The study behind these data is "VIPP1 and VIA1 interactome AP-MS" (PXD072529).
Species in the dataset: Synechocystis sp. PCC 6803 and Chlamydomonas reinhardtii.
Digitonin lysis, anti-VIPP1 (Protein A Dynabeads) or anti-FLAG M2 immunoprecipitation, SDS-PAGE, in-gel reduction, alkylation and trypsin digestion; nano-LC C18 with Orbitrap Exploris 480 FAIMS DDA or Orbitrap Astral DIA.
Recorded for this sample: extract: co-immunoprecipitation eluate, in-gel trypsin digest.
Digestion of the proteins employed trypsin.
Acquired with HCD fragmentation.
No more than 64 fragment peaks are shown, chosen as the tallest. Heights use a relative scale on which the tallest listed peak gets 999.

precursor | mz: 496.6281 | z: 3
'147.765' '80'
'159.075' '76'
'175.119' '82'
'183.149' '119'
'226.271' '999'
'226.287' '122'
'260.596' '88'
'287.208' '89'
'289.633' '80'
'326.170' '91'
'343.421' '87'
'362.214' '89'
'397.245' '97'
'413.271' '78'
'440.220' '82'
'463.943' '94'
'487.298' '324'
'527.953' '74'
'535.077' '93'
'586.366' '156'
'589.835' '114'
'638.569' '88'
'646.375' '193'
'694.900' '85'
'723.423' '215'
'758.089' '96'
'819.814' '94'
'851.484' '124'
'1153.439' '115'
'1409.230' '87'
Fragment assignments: y1 175.12; y5 487.30; y6 586.37; y7 723.42; y7++ 362.21; y8 851.48; y11++ 589.84; y12++ 646.38; y13++ 694.90; internal-PLD 326.17
Candidate peptides:
  VPLDVLQHVAAGLR | very strong, 99%
Modified residues: none
Molecular formula: C67H114N20O18
Matched intensity: 35%
Backbone bonds with an ion: 8 of 13
Protein: tRNA ligase phosphodiesterase domain-containing protein (CHLRE_07g352800v5, A0A2K3DLH3)
Protein positions: 1097-1110
Organism: Chlamydomonas reinhardtii
Residues whose order the peaks leave open: D4-L6, A10-L13